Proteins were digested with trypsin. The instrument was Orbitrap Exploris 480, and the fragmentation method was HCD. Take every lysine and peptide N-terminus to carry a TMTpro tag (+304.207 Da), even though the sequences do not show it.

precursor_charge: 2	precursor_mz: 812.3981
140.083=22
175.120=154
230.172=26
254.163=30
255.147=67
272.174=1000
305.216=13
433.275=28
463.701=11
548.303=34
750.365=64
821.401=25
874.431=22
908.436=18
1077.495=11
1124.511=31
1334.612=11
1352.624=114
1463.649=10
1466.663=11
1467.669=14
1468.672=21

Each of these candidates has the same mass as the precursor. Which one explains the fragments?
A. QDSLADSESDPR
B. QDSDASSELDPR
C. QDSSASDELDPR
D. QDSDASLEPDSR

Candidate B, QDSDASSELDPR. Matching b and y ions: 5 for A, 10 for B, 6 for C and 7 for D.

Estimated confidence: firm, 99%
Annotated peaks: {"y1": 175.120, "y2-H2O": 254.163, "y2-NH3": 255.147, "y2": 272.174, "tag ion": 305.216, "b1": 433.275, "b2": 548.303, "b4": 750.365, "b5": 821.401, "y8": 874.431, "b6": 908.436, "b8": 1124.511, "b10-H2O": 1334.612, "b10": 1352.624}